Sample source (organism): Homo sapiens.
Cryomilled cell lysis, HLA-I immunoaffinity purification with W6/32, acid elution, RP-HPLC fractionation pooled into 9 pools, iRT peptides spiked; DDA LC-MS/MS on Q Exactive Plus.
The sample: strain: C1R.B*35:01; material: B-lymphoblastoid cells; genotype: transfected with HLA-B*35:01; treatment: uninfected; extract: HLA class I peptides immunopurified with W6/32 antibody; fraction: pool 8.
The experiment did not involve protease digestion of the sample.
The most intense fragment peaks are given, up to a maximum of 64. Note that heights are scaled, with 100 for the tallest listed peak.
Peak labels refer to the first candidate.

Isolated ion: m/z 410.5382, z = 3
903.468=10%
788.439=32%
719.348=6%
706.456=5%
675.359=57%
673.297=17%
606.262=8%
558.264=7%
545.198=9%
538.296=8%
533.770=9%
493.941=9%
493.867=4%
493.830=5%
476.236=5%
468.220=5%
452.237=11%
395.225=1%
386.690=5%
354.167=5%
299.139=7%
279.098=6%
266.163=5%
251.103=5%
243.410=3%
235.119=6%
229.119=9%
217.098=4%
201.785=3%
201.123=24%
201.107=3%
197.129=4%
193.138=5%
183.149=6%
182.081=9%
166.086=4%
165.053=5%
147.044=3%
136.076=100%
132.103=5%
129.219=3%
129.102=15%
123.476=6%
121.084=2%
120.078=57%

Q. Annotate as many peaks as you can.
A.
132.103,y1
538.296,y4
675.359,y5
788.439,y6
903.468,y7
452.237,y7++
533.770,y8++
468.220,b7++
299.139,a2
201.123,int(DI-CO)
229.119,int(DI)
251.103,int(SY)
279.098,int(YD)
136.076,imm Y

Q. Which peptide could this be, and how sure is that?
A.
- YYDIHRSYL, probability 99%

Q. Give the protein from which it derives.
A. Dedicator of cytokinesis protein 10 (DOCK10, Q96BY6), residues 1853 to 1861.